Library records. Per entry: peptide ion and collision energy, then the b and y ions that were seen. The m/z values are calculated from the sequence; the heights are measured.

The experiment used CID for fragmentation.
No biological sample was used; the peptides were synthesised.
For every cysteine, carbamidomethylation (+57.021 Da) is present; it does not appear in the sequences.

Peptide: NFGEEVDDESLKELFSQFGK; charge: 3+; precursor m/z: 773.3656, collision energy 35
[
240.134/1% "y4++"
262.119/3% "b2+"
319.140/1% "b3+"
351.203/1% "y3+"
357.184/1% "y6++"
413.727/1% "y7++"
448.183/2% "b4+"
478.248/1% "y8++"
479.261/1% "y4+"
542.295/1% "y9++"
566.293/3% "y5+"
577.225/1% "b5+"
642.353/3% "y11++"
676.294/1% "b6+"
682.304/1% "b12++"
706.875/2% "y12++"
713.362/4% "y6+"
746.826/2% "b13++"
764.388/8% "y13++"
791.321/1% "b7+"
803.368/1% "b14++"
821.902/10% "y14++"
826.446/1% "y7+"
871.436/12% "y15++"
876.902/1% "b15++"
906.348/1% "b8+"
920.418/1% "b16++"
935.957/19% "y16++"
955.488/1% "y8+"
984.447/1% "b17++"
1000.478/9% "y17++"
1028.989/100% "y18++"
1035.390/1% "b9+"
1057.981/1% "b18++"
1083.583/1% "y9+"
1086.492/1% "b19++"
1102.523/1% "y19++"
1122.422/1% "b10+"
1196.667/1% "y10+"
1235.506/1% "b11+"
1283.699/1% "y11+"
1363.601/1% "b12+"
1412.742/1% "y12+"
1492.644/1% "b13+"
1527.769/1% "y13+"
1605.728/1% "b14+"
]

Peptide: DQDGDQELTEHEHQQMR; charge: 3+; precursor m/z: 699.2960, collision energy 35
[
244.093/4% "b2+"
306.159/1% "y2+"
350.171/1% "y5++"
359.120/2% "b3+"
414.693/1% "y6++"
416.141/1% "b4+"
434.218/1% "y3+"
483.222/3% "y7++"
531.168/2% "b5+"
547.743/1% "y8++"
562.277/1% "y4+"
598.267/8% "y9++"
634.755/1% "b11++"
654.809/15% "y10++"
659.227/1% "b6+"
699.276/1% "b12++"
699.336/1% "y5+"
719.331/6% "y11++"
767.806/1% "b13++"
783.360/10% "y12++"
788.269/1% "b7+"
828.378/1% "y6+"
831.835/2% "b14++"
840.873/4% "y13++"
869.384/37% "y14++"
895.864/1% "b15++"
901.353/1% "b8+"
926.898/100% "y15++"
965.437/1% "y7+"
990.927/1% "y16++"
1002.401/1% "b9+"
1094.480/1% "y8+"
1131.444/1% "b10+"
1195.527/1% "y9+"
1268.503/1% "b11+"
1308.611/1% "y10+"
1397.545/1% "b12+"
1437.654/1% "y11+"
1565.713/1% "y12+"
1662.663/1% "b14+"
1680.740/1% "y13+"
]

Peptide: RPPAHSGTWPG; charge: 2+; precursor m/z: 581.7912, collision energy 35
[
173.092/16% "y2+"
254.161/2% "b2+"
280.159/1% "b5++"
351.214/1% "b3+"
352.185/1% "b7++"
359.171/8% "y3+"
371.169/2% "y7++"
402.709/8% "b8++"
406.688/1% "y8++"
422.251/5% "b4+"
455.214/1% "y9++"
460.219/1% "y4+"
495.749/73% "b9++"
517.241/4% "y5+"
544.275/12% "b10++"
559.310/15% "b5+"
604.273/2% "y6+"
646.342/4% "b6+"
703.363/3% "b7+"
741.331/3% "y7+"
804.411/18% "b8+"
812.369/1% "y8+"
909.421/2% "y9+"
990.490/100% "b9+"
1006.474/4% "y10+"
1087.543/1% "b10+"
]

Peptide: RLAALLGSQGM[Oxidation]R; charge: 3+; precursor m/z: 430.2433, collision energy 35
[
171.118/1% "b3++"
175.119/4% "y1+"
190.092/1% "y3++"
254.121/5% "y4++"
263.179/4% "b5++"
270.192/1% "b2+"
297.637/12% "y5++"
319.721/41% "b6++"
322.154/5% "y2+"
348.232/23% "b7++"
379.176/51% "y3+"
382.690/27% "y7++"
391.748/24% "b8++"
412.267/17% "b4+"
439.232/1% "y8++"
455.777/24% "b9++"
474.750/1% "y9++"
484.288/9% "b10++"
507.234/18% "y4+"
510.269/1% "y10++"
525.351/100% "b5+"
557.805/10% "b11++"
594.266/16% "y5+"
638.435/52% "b6+"
651.288/39% "y6+"
695.456/11% "b7+"
764.372/2% "y7+"
782.488/2% "b8+"
877.456/1% "y8+"
910.547/1% "b9+"
948.493/1% "y9+"
]

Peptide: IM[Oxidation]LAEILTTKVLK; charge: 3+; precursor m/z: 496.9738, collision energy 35
[
147.113/1% "y1+"
180.136/26% "y3++"
244.184/6% "y4++"
260.197/2% "y2+"
261.127/15% "b2+"
294.708/1% "y5++"
345.231/7% "y6++"
359.265/2% "y3+"
374.211/6% "b3+"
401.773/9% "y7++"
445.248/3% "b4+"
458.315/21% "y8++"
487.360/5% "y4+"
522.837/3% "y9++"
558.355/33% "y10++"
565.828/2% "b10++"
574.291/8% "b5+"
588.408/8% "y5+"
614.897/93% "y11++"
615.362/100% "b11++"
687.375/20% "b6+"
688.415/66% "y12++"
689.456/35% "y6+"
800.459/2% "b7+"
802.540/6% "y7+"
901.506/1% "b8+"
915.624/1% "y8+"
1002.554/1% "b9+"
1044.666/1% "y9+"
1115.703/1% "y10+"
1130.649/1% "b10+"
1228.787/1% "y11+"
1229.717/1% "b11+"
]

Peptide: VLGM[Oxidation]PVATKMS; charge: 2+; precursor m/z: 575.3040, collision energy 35
[
213.160/9% "b2+"
237.090/5% "y2+"
269.139/1% "y5++"
270.181/7% "b3+"
365.185/12% "y3+"
367.199/5% "y7++"
417.217/50% "b4+"
440.717/3% "y8++"
457.262/5% "b9++"
466.233/16% "y4+"
469.228/14% "y9++"
514.269/10% "b5+"
522.783/63% "b10++"
525.770/13% "y10++"
537.270/23% "y5+"
613.338/14% "b6+"
636.339/2% "y6+"
684.375/10% "b7+"
733.391/100% "y7+"
785.423/12% "b8+"
880.427/4% "y8+"
913.518/19% "b9+"
937.448/46% "y9+"
1044.558/3% "b10+"
1050.532/2% "y10+"
]

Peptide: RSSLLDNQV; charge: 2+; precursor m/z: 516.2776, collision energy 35
[
244.140/1% "b2+"
246.145/3% "y2+"
279.174/1% "b5++"
331.172/1% "b3+"
336.687/1% "b6++"
360.188/5% "y3+"
393.709/7% "b7++"
444.257/11% "b4+"
457.738/100% "b8++"
475.215/12% "y4+"
557.341/27% "b5+"
588.299/4% "y5+"
672.367/13% "b6+"
701.383/1% "y6+"
786.410/7% "b7+"
788.415/1% "y7+"
875.447/1% "y8+"
914.469/9% "b8+"
]

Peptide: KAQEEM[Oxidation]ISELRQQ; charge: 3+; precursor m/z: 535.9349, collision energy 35
[
200.139/1% "b2+"
216.122/1% "y3++"
272.664/1% "y4++"
275.135/3% "y2+"
293.645/1% "b5++"
328.198/6% "b3+"
337.185/2% "y5++"
367.163/18% "b6++"
380.701/11% "y6++"
423.705/22% "b7++"
431.236/20% "y3+"
437.243/5% "y7++"
457.241/4% "b4+"
467.221/72% "b8++"
510.761/5% "y8++"
531.742/1% "b9++"
544.320/25% "y4+"
575.282/3% "y9++"
586.283/12% "b5+"
588.284/23% "b10++"
639.803/3% "y10++"
666.335/36% "b11++"
673.363/26% "y5+"
703.833/2% "y11++"
730.364/100% "b12++"
733.319/31% "b6+"
739.351/5% "y12++"
760.395/18% "y6+"
846.403/24% "b7+"
873.479/2% "y7+"
933.435/4% "b8+"
1020.514/1% "y8+"
1062.477/5% "b9+"
1175.561/1% "b10+"
]

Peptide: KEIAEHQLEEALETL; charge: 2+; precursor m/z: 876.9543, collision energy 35
[
258.145/1% "b2+"
362.192/1% "y3+"
371.229/2% "b3+"
442.266/2% "b4+"
475.259/1% "b8++"
475.276/1% "y4+"
539.780/1% "b9++"
546.313/2% "y5+"
571.309/4% "b5+"
604.301/3% "b10++"
639.820/17% "b11++"
656.325/1% "y11++"
675.356/1% "y6+"
696.362/36% "b12++"
708.367/6% "b6+"
748.386/1% "y13++"
760.883/100% "b13++"
804.399/3% "y7+"
811.407/52% "b14++"
836.426/7% "b7+"
917.483/3% "y8+"
949.510/8% "b8+"
1045.541/2% "y9+"
1078.553/9% "b9+"
1182.600/4% "y10+"
1207.595/10% "b10+"
1278.632/13% "b11+"
1311.643/1% "y11+"
1382.680/2% "y12+"
1391.717/12% "b12+"
1495.764/1% "y13+"
1520.759/3% "b13+"
1624.807/1% "y14+"
]

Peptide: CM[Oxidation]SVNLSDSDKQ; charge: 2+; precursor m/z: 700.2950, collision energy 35
[
275.171/10% "y2+"
308.073/24% "b2+"
340.148/1% "y6++"
390.198/7% "y3+"
395.105/13% "b3+"
453.712/1% "y8++"
477.230/42% "y4+"
494.174/16% "b4+"
503.246/1% "y9++"
546.762/1% "y10++"
592.257/33% "y5+"
608.217/18% "b5+"
620.280/3% "y11++"
627.260/2% "b11++"
679.289/76% "y6+"
721.301/21% "b6+"
792.373/36% "y7+"
808.333/11% "b7+"
906.416/100% "y8+"
923.360/24% "b8+"
1005.485/22% "y9+"
1010.392/5% "b9+"
1092.517/73% "y10+"
1125.419/35% "b10+"
1239.552/2% "y11+"
1253.514/22% "b11+"
]